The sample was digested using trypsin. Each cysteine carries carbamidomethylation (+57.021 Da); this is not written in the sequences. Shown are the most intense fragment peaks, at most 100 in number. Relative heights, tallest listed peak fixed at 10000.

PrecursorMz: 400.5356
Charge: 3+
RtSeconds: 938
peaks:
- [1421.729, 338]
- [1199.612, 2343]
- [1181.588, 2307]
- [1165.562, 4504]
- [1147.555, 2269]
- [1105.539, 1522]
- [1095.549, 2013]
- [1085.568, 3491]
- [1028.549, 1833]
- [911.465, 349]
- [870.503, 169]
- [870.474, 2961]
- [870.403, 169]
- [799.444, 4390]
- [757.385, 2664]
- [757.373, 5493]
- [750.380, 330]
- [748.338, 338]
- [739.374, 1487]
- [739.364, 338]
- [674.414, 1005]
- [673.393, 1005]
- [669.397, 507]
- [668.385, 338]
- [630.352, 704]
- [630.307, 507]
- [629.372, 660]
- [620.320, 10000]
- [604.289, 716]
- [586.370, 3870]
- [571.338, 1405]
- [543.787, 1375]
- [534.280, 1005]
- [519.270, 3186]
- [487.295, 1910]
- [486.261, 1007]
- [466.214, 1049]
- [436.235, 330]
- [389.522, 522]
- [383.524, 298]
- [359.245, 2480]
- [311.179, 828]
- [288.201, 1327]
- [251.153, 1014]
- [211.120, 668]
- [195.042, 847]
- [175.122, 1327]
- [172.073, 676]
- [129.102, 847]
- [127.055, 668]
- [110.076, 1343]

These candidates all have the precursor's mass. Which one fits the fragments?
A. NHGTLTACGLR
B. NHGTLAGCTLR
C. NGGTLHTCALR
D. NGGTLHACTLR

C. Matched b and y ions: 3 for A, 3 for B, 11 for C and 9 for D.

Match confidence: 99%
Assignments:
y5: 620.320
y6: 757.373
y10: 1085.568
y4: 519.270
y7: 870.474
y3: 359.245
prec: 1199.612
y9: 1028.549
y1: 175.122
y2: 288.201
int. LH: 251.153
y8^2: 486.261
y10-H2O^2: 534.280
b2: 172.073
y6-H2O: 739.364